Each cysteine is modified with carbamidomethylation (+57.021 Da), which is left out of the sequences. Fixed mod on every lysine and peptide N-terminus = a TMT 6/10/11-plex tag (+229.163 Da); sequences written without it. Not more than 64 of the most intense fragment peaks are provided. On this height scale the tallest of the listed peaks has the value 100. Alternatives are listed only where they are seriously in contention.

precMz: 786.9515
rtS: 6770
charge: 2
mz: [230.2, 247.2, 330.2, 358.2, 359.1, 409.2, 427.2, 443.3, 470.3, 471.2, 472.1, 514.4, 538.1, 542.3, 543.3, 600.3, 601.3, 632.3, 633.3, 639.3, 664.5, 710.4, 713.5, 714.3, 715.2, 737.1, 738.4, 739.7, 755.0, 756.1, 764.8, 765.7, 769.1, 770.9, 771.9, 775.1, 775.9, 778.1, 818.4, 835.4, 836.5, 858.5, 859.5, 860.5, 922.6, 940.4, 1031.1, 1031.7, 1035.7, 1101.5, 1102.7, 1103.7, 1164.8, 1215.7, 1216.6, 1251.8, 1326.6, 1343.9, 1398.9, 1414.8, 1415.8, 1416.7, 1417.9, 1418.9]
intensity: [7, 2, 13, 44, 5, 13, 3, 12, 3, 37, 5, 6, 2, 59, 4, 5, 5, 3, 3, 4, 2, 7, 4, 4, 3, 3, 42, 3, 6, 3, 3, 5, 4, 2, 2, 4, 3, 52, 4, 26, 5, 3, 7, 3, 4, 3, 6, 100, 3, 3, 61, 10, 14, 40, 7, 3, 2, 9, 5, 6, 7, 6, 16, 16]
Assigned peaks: 330.2 [a1] | 358.2 [b1] | 359.1 [b1 13C] | 409.2 [y3] | 443.3 [a2] | 471.2 [b2] | 472.1 [b2 13C] | 514.4 [a3] | 538.1 [y4] | 542.3 [b3] | 543.3 [b3 13C] | 639.3 [b4] | 710.4 [a5] | 738.4 [y6 or b5] | 778.1 [p-H2O^2] | 835.4 [y7] | 836.5 [y7 13C] | 922.6 [b7] | 1031.7 [y9] | 1035.7 [b8] | 1102.7 [y10] | 1103.7 [y10 13C] | 1164.8 [b9] | 1215.7 [y11] | 1216.6 [y11 13C] | 1251.8 [b10] | 1398.9 [b11]
Likeliest peptide: QIAPVPSLESFR
Certainty: almost certain
Alternatives: none in contention
Molecular formula: C69[13C]4H118N17[15N]O20
Error: +0.6 ppm
Intensity explained: 77%
Bonds covered: 10 of 11
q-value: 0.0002
Protein's organism: Paratrimastix pyriformis
Precursor neutral mass: 1571.888 Da

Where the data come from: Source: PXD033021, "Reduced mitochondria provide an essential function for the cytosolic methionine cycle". Material from Paratrimastix pyriformis was analysed. Conditions of this sample: material: cells; tmt channels: differential centrifugation subcellular fractions (LOPIT). The peptides come from proteins digested with trypsin. Note that the data were acquired on Orbitrap Fusion with CID fragmentation. The fragment scans are low resolution (about ±0.5 m/z).